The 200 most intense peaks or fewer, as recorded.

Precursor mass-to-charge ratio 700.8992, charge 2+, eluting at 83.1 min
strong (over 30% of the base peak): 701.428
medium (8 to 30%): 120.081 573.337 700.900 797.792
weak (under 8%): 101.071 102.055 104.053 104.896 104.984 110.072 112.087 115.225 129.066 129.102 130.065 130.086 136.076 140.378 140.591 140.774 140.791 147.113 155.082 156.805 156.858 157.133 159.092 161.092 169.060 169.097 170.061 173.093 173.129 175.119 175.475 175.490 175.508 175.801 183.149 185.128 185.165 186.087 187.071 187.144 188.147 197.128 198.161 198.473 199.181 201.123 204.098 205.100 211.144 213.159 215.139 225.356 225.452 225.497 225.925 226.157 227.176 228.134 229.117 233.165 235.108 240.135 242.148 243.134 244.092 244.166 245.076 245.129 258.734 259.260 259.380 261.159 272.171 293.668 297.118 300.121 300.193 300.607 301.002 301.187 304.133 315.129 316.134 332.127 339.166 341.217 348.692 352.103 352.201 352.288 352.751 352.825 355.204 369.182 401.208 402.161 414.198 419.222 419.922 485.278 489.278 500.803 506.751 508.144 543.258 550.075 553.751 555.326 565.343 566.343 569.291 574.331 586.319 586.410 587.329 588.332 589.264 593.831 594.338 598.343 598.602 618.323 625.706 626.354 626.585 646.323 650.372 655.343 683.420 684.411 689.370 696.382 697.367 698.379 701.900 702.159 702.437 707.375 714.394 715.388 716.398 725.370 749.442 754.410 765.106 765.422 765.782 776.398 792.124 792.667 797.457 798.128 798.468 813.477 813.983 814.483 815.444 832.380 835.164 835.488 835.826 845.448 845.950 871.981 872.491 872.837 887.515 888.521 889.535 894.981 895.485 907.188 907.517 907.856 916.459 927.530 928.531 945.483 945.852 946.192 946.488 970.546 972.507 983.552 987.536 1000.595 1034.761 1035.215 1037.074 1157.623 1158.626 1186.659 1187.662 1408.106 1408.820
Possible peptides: {"TIADIIRTCLGPK": "90%"}
Modified residues: none
Elemental formula: C61H109N17O18S
Monoisotopic mass: 1399.7857 Da
Error: -1.3 ppm
Explained intensity: 14%
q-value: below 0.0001
Precursor neutral mass: 1399.784 Da
Marked peaks:
112.09 → immonium R-NH3
129.10 → y1-H2O
130.09 → y1-NH3
147.11 → y1
187.14 → a2
188.15 → a2 iso1
197.13 → b2-H2O
215.14 → b2
226.16 → y2-H2O
244.17 → y2
301.19 → y3
401.21 → b4
500.80 → y9++
593.83 → y11++
594.34 → y11++ iso1
618.32 → y6
650.37 → y12++
700.90 → parent++
887.52 → y8
888.52 → y8 iso1
987.54 → b9
1000.60 → y9
1157.62 → b11
1158.63 → b11 iso1
1186.66 → y11
1187.66 → y11 iso1

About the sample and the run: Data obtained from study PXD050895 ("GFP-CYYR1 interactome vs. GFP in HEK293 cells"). The specimen is from Homo sapiens. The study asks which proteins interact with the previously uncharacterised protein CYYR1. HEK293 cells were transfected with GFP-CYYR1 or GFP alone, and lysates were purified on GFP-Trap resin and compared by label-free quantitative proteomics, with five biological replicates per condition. Digestion: trypsin. Instrument: Q Exactive HF-X, HCD.